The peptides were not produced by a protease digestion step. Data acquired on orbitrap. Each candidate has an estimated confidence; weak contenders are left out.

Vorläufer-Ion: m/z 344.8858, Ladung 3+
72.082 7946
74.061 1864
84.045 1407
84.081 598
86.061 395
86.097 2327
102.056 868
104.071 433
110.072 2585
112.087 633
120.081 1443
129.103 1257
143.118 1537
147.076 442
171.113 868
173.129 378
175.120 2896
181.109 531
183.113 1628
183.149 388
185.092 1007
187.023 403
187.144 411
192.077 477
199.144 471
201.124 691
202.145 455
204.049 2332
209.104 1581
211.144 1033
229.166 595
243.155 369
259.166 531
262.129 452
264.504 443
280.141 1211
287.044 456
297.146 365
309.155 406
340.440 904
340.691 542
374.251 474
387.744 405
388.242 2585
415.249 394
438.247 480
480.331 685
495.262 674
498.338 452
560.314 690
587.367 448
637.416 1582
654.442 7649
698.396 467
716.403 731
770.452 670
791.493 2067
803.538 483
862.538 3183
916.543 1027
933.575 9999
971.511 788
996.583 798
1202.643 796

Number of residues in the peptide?
9 residues in total.

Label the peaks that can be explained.
y8 at 933.575; immonium V at 72.082; y5 at 654.442; y7 at 862.538; y1 at 175.120; immonium H at 110.072; immonium L/I at 86.097; y6 at 791.493; y5-NH3 at 637.416; internal-AH at 209.104; a2 at 143.118; internal-AAH at 280.141; internal-PI at 211.144; y8-NH3 at 916.543; b2 at 171.113; internal-PILR at 480.331; immonium R-NH3 at 112.087; internal-AH-CO at 181.109; y6+++ at 264.504; y6-NH3++ at 387.744; internal-PI-CO at 183.149

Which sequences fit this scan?
- VAAHPILRR (confident)